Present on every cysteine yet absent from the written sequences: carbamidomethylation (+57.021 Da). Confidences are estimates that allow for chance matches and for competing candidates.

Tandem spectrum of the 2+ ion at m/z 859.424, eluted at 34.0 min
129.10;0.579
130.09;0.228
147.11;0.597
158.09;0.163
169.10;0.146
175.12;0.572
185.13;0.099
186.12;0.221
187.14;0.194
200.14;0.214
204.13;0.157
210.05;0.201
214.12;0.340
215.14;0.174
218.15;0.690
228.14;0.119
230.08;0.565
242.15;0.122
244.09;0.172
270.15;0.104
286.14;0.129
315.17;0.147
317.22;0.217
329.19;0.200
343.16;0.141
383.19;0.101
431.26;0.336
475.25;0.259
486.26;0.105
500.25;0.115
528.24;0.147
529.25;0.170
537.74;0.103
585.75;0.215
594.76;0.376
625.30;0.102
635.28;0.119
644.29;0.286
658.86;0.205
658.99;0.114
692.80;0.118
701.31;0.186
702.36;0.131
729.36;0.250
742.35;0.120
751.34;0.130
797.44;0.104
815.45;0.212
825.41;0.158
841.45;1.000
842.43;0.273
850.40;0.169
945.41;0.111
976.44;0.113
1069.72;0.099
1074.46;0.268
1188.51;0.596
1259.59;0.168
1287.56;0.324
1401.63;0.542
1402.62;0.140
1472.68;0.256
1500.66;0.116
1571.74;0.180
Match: TIRDQDESENVNVAK
Confidence: 0.99
Other possibilities: none found
Molecular formula: C69H116N22O29
Bonds covered: 10 of 14
Species: Caenorhabditis elegans
Neutral mass: 1716.833 Da
Order not fixed by the main ion series: T1-I2, R3-D4, Q5-D6, E7-S8
Peak assignments: y1-H2O = 129.10 | y1-NH3 = 130.09 | y1 = 147.11 | internal-NV-CO = 186.12 | a2 = 187.14 | y2-H2O = 200.14 | internal-NV = 214.12 | b2 = 215.14 | y2 = 218.15 | internal-DQ = 244.09 | y3 = 317.22 | internal-ENV = 343.16 | y4 = 431.26 | b4 = 486.26 | b9++ = 537.74 | b10-H2O++ = 585.75 | b10++ = 594.76 | b11-H2O++ = 635.28 | b11++ = 644.29 | b12-NH3++ = 692.80 | b12++ = 701.31 | b6 = 729.36 | b13-NH3++ = 742.35 | y8-H2O = 842.43 | precursor-H2O++ = 850.40 | b8 = 945.41 | b9 = 1074.46 | b10 = 1188.51 | a11 = 1259.59 | b11 = 1287.56 | b12 = 1401.63 | b14 = 1571.74

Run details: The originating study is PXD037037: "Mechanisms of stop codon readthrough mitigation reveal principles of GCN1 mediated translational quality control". Species in the dataset: Caenorhabditis elegans and Homo sapiens. Enzymatic digestion was performed using trypsin. Measured on Q Exactive HF (HCD).